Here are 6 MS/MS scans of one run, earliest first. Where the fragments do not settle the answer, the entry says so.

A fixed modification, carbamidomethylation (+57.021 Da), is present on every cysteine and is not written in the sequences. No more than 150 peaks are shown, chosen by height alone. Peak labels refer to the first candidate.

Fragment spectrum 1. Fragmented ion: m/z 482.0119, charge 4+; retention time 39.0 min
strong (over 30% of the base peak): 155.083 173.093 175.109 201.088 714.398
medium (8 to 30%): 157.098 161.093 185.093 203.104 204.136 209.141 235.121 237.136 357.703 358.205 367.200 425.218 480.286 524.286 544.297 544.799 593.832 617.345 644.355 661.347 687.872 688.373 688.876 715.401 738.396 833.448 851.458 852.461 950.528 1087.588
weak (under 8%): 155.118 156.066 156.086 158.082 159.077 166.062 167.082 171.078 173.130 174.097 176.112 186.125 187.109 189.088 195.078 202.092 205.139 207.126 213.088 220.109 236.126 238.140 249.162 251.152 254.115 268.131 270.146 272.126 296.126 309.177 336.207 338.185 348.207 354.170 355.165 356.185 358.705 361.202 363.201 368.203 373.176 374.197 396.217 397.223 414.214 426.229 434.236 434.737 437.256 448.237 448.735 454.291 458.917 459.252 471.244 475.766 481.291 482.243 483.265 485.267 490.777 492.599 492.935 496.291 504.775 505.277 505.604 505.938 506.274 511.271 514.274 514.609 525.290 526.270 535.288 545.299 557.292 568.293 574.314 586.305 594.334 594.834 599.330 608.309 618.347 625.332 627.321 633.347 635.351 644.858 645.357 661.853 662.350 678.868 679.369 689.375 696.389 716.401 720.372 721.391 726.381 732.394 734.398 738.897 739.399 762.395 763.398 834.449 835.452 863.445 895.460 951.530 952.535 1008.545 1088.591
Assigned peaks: nothing assigned
Sequences that fit: unidentified
Measured neutral mass: 1924.018 Da

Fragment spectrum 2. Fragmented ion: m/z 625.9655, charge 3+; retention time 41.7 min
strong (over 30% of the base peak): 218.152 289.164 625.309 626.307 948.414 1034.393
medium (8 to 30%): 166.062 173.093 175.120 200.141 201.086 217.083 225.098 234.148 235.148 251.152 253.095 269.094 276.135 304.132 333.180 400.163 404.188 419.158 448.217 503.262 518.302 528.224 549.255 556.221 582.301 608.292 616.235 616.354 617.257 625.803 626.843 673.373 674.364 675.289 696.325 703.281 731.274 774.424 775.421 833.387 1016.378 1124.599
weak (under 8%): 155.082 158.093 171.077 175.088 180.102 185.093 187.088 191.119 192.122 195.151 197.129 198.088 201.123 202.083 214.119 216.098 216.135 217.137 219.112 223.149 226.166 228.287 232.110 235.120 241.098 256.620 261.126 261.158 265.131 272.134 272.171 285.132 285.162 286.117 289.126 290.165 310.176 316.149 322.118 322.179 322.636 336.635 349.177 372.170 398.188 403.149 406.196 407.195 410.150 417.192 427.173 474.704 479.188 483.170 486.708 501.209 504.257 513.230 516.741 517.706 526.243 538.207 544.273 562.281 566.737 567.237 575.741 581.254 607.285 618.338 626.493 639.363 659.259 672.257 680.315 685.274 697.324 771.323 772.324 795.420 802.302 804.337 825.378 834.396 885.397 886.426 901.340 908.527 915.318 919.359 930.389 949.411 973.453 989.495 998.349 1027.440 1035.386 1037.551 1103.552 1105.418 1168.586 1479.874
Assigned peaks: nothing assigned
Sequences that fit: unidentified
Measured neutral mass: 1874.875 Da

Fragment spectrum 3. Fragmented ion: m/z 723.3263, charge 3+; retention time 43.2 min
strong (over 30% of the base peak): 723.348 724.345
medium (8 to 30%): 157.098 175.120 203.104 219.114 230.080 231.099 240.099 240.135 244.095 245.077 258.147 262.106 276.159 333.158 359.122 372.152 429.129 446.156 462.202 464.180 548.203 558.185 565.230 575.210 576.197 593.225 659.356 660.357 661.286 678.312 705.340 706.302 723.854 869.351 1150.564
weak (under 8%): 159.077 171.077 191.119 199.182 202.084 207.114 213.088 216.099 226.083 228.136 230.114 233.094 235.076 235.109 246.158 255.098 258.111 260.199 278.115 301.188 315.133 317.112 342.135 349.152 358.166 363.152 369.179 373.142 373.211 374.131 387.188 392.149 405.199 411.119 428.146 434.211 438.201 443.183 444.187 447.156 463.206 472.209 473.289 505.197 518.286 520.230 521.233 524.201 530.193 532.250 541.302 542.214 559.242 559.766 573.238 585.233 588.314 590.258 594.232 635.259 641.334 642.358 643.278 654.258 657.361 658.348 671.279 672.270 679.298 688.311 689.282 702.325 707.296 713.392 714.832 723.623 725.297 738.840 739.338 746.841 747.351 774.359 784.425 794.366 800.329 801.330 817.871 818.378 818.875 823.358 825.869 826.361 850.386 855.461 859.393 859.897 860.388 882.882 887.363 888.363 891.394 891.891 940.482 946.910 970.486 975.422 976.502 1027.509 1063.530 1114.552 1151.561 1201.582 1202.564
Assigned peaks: nothing assigned
Sequences that fit: no confident match
Measured neutral mass: 2166.957 Da

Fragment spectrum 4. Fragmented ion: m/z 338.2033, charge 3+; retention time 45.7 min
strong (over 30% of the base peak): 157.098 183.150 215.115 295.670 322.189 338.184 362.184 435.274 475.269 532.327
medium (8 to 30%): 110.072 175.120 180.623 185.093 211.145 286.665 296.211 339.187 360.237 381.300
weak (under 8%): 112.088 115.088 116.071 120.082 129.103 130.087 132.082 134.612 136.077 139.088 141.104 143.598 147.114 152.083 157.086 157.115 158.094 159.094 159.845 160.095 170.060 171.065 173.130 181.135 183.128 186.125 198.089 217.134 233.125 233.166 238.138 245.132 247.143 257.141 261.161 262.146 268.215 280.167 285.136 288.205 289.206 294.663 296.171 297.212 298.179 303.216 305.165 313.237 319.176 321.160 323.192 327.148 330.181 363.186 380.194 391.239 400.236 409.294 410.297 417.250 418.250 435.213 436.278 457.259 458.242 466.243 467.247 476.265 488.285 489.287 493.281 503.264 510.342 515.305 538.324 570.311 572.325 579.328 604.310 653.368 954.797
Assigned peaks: nothing assigned
Sequences that fit: no peptide assigned
Measured neutral mass: 1011.588 Da

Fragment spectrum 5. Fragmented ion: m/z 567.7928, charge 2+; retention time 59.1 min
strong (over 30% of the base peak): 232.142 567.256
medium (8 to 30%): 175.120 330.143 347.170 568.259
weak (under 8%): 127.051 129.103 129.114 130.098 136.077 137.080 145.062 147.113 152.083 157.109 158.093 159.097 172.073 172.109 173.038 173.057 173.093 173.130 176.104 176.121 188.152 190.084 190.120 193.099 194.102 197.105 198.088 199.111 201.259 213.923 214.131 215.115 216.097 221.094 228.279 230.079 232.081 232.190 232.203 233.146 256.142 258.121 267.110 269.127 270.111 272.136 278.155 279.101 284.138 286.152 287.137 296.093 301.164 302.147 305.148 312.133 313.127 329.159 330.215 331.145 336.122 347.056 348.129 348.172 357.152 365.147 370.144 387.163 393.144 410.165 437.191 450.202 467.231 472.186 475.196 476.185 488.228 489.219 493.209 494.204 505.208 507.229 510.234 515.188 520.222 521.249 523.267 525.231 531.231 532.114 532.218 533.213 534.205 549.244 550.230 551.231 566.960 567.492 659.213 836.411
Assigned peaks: nothing assigned
Sequences that fit: no reliable match
Measured neutral mass: 1133.571 Da

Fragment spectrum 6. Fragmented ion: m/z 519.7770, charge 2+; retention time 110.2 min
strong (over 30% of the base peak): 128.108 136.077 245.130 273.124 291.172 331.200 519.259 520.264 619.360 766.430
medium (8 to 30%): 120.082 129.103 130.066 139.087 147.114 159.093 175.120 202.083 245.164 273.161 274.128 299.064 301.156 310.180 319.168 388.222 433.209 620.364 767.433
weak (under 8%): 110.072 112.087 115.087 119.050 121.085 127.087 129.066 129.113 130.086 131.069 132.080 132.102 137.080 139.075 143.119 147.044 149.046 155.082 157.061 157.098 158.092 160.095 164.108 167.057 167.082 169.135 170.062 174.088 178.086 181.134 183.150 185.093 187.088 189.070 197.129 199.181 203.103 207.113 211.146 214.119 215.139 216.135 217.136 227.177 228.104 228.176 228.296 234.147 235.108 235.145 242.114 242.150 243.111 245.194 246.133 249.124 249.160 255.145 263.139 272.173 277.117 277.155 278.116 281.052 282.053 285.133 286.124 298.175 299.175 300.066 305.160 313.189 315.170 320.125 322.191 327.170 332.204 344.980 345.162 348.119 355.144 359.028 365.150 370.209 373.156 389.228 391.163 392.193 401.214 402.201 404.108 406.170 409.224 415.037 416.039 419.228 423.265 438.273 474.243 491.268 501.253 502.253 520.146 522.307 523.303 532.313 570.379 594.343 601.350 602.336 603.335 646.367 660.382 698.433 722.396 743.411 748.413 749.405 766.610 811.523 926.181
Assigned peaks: nothing assigned
Sequences that fit: not identified
Measured neutral mass: 1037.539 Da

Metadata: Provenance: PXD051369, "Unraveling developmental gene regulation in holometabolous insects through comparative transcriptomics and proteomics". Organism: Bombyx mori. Conditions of this sample: material: whole animal; time: egg, freshly laid (white); stage: egg. The enzyme used for digestion was trypsin. Which instrument and fragmentation? Orbitrap Exploris 480 and HCD.